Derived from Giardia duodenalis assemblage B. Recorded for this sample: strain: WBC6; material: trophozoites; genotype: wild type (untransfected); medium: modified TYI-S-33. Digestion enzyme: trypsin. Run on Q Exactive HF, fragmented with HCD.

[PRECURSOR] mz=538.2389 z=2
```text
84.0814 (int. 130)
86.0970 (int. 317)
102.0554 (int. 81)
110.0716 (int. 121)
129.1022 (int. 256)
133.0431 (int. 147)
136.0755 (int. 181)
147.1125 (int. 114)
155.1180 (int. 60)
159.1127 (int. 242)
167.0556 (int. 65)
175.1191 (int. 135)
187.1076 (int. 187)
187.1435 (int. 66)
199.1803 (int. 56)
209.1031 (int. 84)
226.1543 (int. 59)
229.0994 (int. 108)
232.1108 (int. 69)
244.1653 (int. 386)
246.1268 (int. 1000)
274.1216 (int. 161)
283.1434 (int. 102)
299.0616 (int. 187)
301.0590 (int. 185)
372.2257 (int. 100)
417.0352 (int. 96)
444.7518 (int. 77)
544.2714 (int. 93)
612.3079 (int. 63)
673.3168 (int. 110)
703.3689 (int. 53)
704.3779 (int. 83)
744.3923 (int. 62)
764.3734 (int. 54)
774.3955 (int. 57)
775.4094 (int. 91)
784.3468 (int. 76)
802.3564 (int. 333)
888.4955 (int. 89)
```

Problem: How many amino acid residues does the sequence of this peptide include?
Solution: Length: 10 residues.

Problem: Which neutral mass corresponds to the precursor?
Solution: 1074.463 Da, the result of (m/z minus 1.00728) times 2.

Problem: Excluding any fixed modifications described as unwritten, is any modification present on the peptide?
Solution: Yes, namely carbamidomethylation on C1.

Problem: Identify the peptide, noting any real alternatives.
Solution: C(cam)IEEGDGAPK (near certain)

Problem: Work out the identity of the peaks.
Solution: {"immonium K-NH3": 84.0814, "immonium L/I": 86.0970, "immonium E": 102.0554, "y1-H2O": 129.1022, "a1": 133.0431, "y1": 147.1125, "y2-H2O": 226.1543, "y2": 244.1653, "a2": 246.1268, "b2": 274.1216, "y4": 372.2257, "y6": 544.2714, "y7": 673.3168, "y8-H2O": 784.3468, "y8": 802.3564}